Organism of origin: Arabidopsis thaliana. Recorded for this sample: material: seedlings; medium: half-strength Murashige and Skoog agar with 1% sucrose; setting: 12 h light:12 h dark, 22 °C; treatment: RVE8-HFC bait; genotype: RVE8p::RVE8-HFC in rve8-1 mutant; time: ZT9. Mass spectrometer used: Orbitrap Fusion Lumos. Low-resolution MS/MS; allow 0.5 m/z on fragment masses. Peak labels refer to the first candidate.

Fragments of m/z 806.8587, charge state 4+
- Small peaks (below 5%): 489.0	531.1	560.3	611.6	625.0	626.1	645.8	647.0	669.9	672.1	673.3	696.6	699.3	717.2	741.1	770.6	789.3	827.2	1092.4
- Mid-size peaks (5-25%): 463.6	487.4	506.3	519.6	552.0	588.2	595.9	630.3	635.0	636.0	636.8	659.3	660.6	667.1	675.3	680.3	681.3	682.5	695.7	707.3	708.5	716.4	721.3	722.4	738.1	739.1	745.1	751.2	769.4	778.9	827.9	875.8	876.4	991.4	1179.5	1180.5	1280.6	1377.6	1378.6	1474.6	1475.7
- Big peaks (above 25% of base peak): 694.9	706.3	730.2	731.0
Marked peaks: y5 = 506.3 | y7 = 706.3 | y9 = 876.4 | y10 = 991.4 | y11 = 1092.4 | y12 = 1179.5 | y13 = 1280.6 | y14 = 1377.6 | y15 = 1474.6 | b11^2+ = 630.3 | b12^2+ = 694.9 | b14^2+ = 778.9 | b6-17 = 745.1 | b12-98^2+ = 645.8 | b13-98^2+ = 681.3 | b13-18^2+ = 721.3 | b8^2+ or y10-18^2+ = 487.4 | b13^2+ or b14-98^2+ = 730.2 | y7 iso1 = 707.3 | y14 iso1 = 1378.6
Sequences that fit: {"S(+79.97)SS(+79.97)PSRNPTNAEAPPPPPTSTDAVAEGSSKK": 0.25, "SS(+79.97)S(+79.97)PSRNPTNAEAPPPPPTSTDAVAEGSSKK": 0.20, "SSS(+79.97)PS(+79.97)RNPTNAEAPPPPPTSTDAVAEGSSKK": 0.15, "SSS(+79.97)PSRNPT(+79.97)NAEAPPPPPTSTDAVAEGSSKK": 0.10, "something else": 0.30}